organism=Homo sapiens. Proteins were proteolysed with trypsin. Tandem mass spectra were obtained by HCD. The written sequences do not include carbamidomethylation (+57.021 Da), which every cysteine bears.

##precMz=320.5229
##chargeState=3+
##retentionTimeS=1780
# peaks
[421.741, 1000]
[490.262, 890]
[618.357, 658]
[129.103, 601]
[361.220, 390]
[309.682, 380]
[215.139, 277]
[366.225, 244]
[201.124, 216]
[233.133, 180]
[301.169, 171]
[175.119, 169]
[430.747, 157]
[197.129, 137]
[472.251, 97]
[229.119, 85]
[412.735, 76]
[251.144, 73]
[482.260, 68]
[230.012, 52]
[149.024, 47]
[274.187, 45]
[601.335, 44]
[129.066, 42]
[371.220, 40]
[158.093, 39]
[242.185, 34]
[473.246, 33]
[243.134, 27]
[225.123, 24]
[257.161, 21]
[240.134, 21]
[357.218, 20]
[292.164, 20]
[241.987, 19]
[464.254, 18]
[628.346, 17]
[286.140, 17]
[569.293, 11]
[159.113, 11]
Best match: VEIKESVR (prob. 99%)
Chemical formula: C41H74N12O14; Calculated mass: 958.5447 Da; Error: +2.2 ppm; Bond coverage: 7 of 7; From protein: Phosphoribosyl pyrophosphate synthase-associated protein 1 (PRPSAP1, Q14558); Residues: 49-56; Organism: Homo sapiens; Observed mass: 958.547 Da; Order taken from the database: none
Labelled peaks: y1-NH3 at 158.093, y1 at 175.119, a2 at 201.124, int. EI-CO at 215.139, int. EI-H2O at 225.123, b2 at 229.119, int. IK at 242.185, int. EI at 243.134, y2-NH3 at 257.161, y2 at 274.187, y5-NH3++ at 301.169, y5++ at 309.682, y6-H2O++ at 357.218, y3 at 361.220, y6++ at 366.225, y7-H2O++ at 421.741, y7++ at 430.747, y4-H2O at 472.251, y4 at 490.262, y5-NH3 at 601.335, y5 at 618.357